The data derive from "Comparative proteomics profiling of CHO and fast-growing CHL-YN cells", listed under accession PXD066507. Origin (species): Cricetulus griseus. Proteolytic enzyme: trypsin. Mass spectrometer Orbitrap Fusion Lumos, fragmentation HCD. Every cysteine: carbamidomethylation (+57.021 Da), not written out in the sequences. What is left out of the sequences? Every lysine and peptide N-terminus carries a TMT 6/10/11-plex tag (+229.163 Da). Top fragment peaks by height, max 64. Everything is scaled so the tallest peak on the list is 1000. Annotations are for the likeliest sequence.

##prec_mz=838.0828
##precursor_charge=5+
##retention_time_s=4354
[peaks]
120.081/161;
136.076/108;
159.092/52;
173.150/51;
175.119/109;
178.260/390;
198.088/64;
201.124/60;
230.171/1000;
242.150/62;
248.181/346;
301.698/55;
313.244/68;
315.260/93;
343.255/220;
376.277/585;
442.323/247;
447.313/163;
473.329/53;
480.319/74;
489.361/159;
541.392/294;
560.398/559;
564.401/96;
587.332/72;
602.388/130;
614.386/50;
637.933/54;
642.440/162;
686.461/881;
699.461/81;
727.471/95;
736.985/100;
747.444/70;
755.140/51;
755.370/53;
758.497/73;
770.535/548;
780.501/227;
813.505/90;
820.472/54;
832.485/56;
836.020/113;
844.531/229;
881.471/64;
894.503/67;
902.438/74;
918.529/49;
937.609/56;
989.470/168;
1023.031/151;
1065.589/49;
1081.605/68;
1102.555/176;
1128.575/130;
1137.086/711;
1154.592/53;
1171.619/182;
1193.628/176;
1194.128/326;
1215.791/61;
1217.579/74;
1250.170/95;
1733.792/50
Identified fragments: {"y1": 376.277, "y2": 489.361, "y3": 560.398, "y5": 770.535, "y6(2+)": 564.401, "y7(2+)": 637.933, "y8(2+)": 686.461, "y9(2+)": 736.985, "y10(2+)": 780.501, "y11(2+)": 844.531, "b1": 343.255, "b2": 442.323, "b3": 541.392, "b4": 642.440, "b5": 699.461, "b6": 813.505, "b9": 1171.619, "b14(2+)": 881.471, "b17(2+)": 1023.031, "b19(2+)": 1137.086, "b20(2+)": 1193.628, "b21(2+)": 1250.170, "y11-NH3(2+)": 836.020, "b9-NH3": 1154.592, "b19-NH3(2+)": 1128.575, "a1": 315.260, "internal-VT": 201.124, "internal-IQ": 242.150, "internal-PFK": 602.388, "imm F": 120.081, "whole tag": 230.171, "b20(2+) 13C": 1194.128}
Candidates:
1. IVVTGNNEDISFSRPADLDLIQSTPFKPLALK [99%]
Modified residues: only the fixed ones
Elemental formula: C182[13C]12H316N43[15N]3O55
Theoretical neutral mass: 4185.3658 Da
Bonds covered: 21 of 31
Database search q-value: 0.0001
Neutral mass: 4185.378 Da
Order not fixed by the main ion series: N7-D9, I10-R14, P15-D17, L18-D19, P28-L29